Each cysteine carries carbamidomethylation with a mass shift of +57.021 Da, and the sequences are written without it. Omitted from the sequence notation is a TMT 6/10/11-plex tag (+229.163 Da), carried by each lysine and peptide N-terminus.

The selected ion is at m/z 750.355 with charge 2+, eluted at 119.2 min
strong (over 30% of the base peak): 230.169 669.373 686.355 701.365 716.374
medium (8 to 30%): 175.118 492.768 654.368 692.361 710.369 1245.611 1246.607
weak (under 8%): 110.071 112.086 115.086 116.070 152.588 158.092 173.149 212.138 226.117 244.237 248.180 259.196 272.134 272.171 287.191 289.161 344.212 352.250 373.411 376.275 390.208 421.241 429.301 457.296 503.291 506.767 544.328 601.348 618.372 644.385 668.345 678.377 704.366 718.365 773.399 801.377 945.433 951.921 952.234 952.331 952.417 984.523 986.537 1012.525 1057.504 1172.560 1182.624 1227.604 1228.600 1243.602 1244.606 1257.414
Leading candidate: GGLSGDGGS[Phospho]LTNR
ID confidence: 99%
Modified residues: phosphorylation on S9
Molecular formula: C54[13C]4H100N18[15N]O25P
Matched intensity: 60%
Backbone bonds with an ion: 11 of 12
Marked peaks:
precursor-H3PO4(2+)	701.365
y(7)-H3PO4	686.355
b(6)	716.374
intact tag	230.169
y(1)	175.118
b(5)	601.348
b(2)	344.212
b(4)	544.328
b(3)	457.296
a(3)	429.301
b(1)	287.191
y(4)	503.291
R-NH3 immonium	112.086
b(7)	773.399
b(10)-H3PO4	1012.525
y(10)-H3PO4	945.433
y(1)-NH3	158.092
y(8)-H3PO4	801.377
b(12)-H3PO4 isotope	1228.600
y(2)	289.161
b(12)-H3PO4	1227.604
y(2)-NH3	272.134
y(3)	390.208
a(1)	259.196

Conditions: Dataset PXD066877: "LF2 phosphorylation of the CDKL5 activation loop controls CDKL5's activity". Species of origin: Chlamydomonas reinhardtii. Recorded for this sample: method: TMT 6-plex, Q Exactive Plus. The enzyme used for digestion was trypsin. Fragmentation technique: HCD.